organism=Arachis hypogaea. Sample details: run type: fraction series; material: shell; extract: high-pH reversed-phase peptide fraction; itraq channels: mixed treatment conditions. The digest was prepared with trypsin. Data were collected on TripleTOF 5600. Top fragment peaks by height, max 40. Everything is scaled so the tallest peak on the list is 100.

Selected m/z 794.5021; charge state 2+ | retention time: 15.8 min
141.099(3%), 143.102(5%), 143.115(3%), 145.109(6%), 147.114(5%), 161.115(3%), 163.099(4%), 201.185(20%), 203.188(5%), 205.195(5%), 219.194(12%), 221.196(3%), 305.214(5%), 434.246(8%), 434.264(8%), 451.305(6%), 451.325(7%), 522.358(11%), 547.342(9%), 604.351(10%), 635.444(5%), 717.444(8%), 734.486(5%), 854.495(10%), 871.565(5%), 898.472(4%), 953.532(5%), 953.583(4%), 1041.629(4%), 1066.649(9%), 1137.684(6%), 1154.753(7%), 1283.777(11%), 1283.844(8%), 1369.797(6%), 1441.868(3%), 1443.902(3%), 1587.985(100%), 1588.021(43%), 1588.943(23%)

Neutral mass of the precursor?
1586.990 Da [(m/z − 1.00728) × 2].

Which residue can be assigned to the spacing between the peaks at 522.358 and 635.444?
That is a gap of 113.086, so it matches leucine or isoleucine (L/I) (residue mass 113.084).

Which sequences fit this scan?
[iTRAQ8plex]-ELGLHVIAK[iTRAQ8plex]
Match probability: 99%
Other candidates: nothing close

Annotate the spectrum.
mz,ion
522.358,y2+
854.495,b5+
604.351,b3+
1066.649,b7+
547.342,b2+
717.444,b4+
451.325,y1+
1154.753,y8+
1137.684,b8+
635.444,y3+
871.565,y5+
305.214,whole tag
953.583,b6+